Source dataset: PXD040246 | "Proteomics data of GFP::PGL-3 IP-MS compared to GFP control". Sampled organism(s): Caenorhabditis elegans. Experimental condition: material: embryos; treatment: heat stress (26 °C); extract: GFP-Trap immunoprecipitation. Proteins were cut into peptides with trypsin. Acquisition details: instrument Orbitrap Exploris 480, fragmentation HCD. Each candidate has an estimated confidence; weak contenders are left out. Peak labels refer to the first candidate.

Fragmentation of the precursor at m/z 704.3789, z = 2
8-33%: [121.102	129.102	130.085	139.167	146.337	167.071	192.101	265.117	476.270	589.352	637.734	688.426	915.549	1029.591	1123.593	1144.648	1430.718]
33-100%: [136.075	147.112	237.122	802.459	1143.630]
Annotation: y1-H2O = 129.102, y1-NH3 = 130.085, Y immonium = 136.075, y1 = 147.112, a2 = 237.122, b2 = 265.117, y4 = 476.270, y5 = 589.352, y6 = 688.426, y7 = 802.459, y8 = 915.549, y9 = 1029.591, y10 = 1143.630
Leading candidate: YTNNLNVLSELK (near certain)
Formula: C62H102N16O21
Error: +1.9 ppm
Matched intensity: 73%
Bond coverage: 8 of 11
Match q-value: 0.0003
From protein: AP complex subunit beta (apb-1, Q9N4F3)
Precursor neutral mass: 1406.743 Da